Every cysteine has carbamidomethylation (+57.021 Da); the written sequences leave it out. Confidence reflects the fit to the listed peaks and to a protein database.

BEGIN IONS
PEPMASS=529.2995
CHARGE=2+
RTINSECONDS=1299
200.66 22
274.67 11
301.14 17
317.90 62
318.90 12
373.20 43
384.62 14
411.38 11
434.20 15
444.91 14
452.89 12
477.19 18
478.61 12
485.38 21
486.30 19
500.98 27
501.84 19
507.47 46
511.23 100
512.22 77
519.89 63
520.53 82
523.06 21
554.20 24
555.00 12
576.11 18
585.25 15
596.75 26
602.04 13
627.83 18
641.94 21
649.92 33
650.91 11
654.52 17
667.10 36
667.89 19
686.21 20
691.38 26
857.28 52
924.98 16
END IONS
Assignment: SLGNTVLPEK, near certain
Modifications: none
Chemical formula: C46H80N12O16
Monoisotopic mass: 1056.5815 Da
Precursor mass error: +2.8 ppm
Cleavages seen: 4 of 9
Protein: Isoleucine--tRNA ligase (ileS, A0A2T5IR36)
Position in protein: 597-606
Taxon: Trichococcus patagoniensis
Residues the ladder does not order: S1-L2, G3-N4, V6-L7, P8-K10
Fragment ions: y3 373.20 | precursor-18^2+ 520.53 | b6-18 554.20 | b6-18 isotope 555.00 | y5 585.25 | y6 686.21 | y8 857.28

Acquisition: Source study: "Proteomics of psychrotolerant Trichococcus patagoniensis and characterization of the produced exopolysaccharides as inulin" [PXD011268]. The sample originates from Trichococcus patagoniensis. Sample details: strain: DSM 18806T; material: cells; treatment: growth at 30 °C; extract: French press lysate, in-gel tryptic digest; fraction: gel slice a. Enzymatic digestion was performed using trypsin. Spectra were acquired by CID fragmentation; the instrument was LTQ Orbitrap. Fragment tolerance: 0.5 m/z.